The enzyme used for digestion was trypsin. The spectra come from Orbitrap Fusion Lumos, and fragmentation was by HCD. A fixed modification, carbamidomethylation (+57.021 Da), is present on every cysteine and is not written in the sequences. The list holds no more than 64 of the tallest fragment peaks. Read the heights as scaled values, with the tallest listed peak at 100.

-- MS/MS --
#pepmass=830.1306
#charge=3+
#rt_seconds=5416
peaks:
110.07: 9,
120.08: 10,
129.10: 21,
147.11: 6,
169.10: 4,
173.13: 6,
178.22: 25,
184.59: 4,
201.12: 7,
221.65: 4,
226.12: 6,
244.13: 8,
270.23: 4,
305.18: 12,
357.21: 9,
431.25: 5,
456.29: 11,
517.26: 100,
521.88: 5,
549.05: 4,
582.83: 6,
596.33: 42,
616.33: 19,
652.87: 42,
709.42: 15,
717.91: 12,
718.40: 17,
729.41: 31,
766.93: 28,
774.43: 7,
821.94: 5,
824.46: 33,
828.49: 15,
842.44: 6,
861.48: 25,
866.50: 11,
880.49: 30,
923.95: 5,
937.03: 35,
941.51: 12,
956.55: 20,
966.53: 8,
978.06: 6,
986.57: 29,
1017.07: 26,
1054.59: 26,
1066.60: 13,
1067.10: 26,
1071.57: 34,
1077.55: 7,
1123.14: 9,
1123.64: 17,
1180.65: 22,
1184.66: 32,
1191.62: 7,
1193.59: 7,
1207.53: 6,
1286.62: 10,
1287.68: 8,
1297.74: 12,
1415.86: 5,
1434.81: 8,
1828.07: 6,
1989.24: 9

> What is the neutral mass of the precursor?
Computed: 2487.370 Da. Method: (m/z − 1.00728) × 3.

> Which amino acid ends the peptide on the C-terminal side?
Lysine, i.e. K.

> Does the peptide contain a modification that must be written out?
None to report.

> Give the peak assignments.
147.11 y1 | 305.18 y3 | 517.26 y5 | 616.33 y6 | 729.41 y7 | 828.49 y8 | 956.55 y9 | 1071.57 y10 | 1184.66 y11 | 1297.74 y12 | 1434.81 y13 | 717.91 y13++ | 774.43 y14++ | 966.53 y18++ | 1017.07 y19++ | 1066.60 y20++ | 1123.14 y21++ | 1180.65 y22++ | 244.13 b2 | 357.21 b3 | 456.29 b4 | 842.44 b8 | 941.51 b9 | 1054.59 b10 | 596.33 b11++ | 652.87 b12++ | 709.42 b13++ | 766.93 b14++ | 880.49 b16++ | 937.03 b17++ | 986.57 b18++ | 129.10 y1-H2O | 201.12 y2-NH3 | 226.12 b2-H2O | 821.94 b15-H2O++ | 978.06 b18-NH3++ | 824.46 precursor-NH3+++ | 110.07 immonium H | 1067.10 y20++ iso1 | 1123.64 y21++ iso1

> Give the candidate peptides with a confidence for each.
KDIVTNNGVIHLIDQVLVPDSAK - confident